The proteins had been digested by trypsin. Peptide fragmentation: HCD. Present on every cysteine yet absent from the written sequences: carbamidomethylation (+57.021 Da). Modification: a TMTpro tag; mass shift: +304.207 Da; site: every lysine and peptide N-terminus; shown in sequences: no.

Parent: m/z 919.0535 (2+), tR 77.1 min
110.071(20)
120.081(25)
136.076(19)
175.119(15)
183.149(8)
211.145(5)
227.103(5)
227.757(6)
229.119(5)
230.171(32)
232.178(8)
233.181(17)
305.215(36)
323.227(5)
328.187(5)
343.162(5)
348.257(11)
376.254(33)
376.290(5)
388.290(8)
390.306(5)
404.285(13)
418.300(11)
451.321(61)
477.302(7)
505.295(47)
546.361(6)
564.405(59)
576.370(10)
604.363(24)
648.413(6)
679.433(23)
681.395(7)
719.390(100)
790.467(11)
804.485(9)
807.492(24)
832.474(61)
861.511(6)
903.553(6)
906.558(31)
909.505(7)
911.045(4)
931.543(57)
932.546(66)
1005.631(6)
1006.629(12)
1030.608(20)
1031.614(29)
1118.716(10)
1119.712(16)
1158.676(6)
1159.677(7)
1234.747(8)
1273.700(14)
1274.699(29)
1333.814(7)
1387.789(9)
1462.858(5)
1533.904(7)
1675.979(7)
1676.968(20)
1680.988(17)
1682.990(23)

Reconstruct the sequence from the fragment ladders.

The neutral mass calculated from the precursor m/z 919.0535 and charge 2+ is 1836.092 Da.

The y series is read from the C-terminus and starts from water plus a proton (19.018):
y1 451.321: +432.303 = K(+304.21)
y2 564.405: +113.084 = L/I
y3 679.433: +115.028 = D
y4 807.492: +128.059 = Q
y5 906.558: +99.066 = V
y6 1005.631: +99.073 = V
y7 1118.716: +113.085 = L/I
MH+ exceeds the last y ion by 718.38, corresponding to a gap, left open

b ladder, read from the N-terminal end, beginning with a proton (1.007):
b1 376.254: +375.247 = A with the terminal +304.21
b2 505.295: +129.041 = E
b3 604.363: +99.068 = V
b4 719.390: +115.027 = D
b5 832.474: +113.084 = L/I
b6 931.543: +99.069 = V
b7 1030.608: +99.065 = V
b8 1158.676: +128.068 = Q
b9 1273.700: +115.024 = D
Taking water and the last b ion from MH+ leaves 545.39 = a gap, perhaps K(+304.21) + L/I

This spectrum was matched to AEVDLVVQDLK, which has a computed mass of 1836.085 Da. The ladders do not distinguish L from I.

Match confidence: almost certain, 99%
Peak assignments:
* 719.390 = b4
* 932.546 = b6 13C
* 451.321 = y1
* 832.474 = b5
* 564.405 = y2
* 931.543 = b6
* 505.295 = b2
* 305.215 = cleaved tag
* 376.254 = b1
* 906.558 = y5
* 807.492 = y4
* 604.363 = b3
* 679.433 = y3
* 1030.608 = b7
* 1273.700 = b9
* 348.257 = a1
* 790.467 = y4-NH3
* 1118.716 = y7
* 576.370 = a3
* 804.485 = a5
* 477.302 = a2
* 1159.677 = b8 13C
* 1158.676 = b8
* 1005.631 = y6
* 903.553 = a6
* 328.187 = int. VDL
* 343.162 = int. VQD
* 229.119 = int. EV